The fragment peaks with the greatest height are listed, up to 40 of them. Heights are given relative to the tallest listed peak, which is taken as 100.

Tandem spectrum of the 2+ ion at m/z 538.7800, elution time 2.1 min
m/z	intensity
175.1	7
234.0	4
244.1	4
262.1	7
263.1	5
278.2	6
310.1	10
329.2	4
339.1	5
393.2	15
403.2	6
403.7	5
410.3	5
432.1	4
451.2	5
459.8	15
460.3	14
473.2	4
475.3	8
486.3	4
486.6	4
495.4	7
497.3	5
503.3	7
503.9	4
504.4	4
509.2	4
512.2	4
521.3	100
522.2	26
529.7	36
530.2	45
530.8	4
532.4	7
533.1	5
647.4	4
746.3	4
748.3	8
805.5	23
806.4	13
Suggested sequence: ASIGTDEQKK, 99%
Chemical formula: C44H77N13O18
Calculated monoisotopic mass: 1075.5510 Da
Mass error: -5.1 ppm
Intensity explained: 29%
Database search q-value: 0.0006
Order not shown by the fragments: E7-K10
Peak labels: 244.1 is a3; 329.2 is b4; 459.8 is y8++; 503.3 is y9++; 530.2 is p-H2O++; 532.4 is y4; 647.4 is y5; 748.3 is y6; 805.5 is y7; 806.4 is y7 13C

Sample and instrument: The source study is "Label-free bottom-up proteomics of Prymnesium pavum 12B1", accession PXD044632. Origin (species): Prymnesium parvum. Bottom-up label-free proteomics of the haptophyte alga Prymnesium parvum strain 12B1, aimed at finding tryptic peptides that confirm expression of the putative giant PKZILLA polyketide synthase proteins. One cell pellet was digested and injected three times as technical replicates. The sample: strain: 12B1; material: lyophilized cell pellet; extract: tryptic peptides (urea/SDS lysate). The digesting enzyme was trypsin. Precursors were fragmented using CID; instrument: Orbitrap Fusion. Fragment m/z values are accurate only to about 0.5.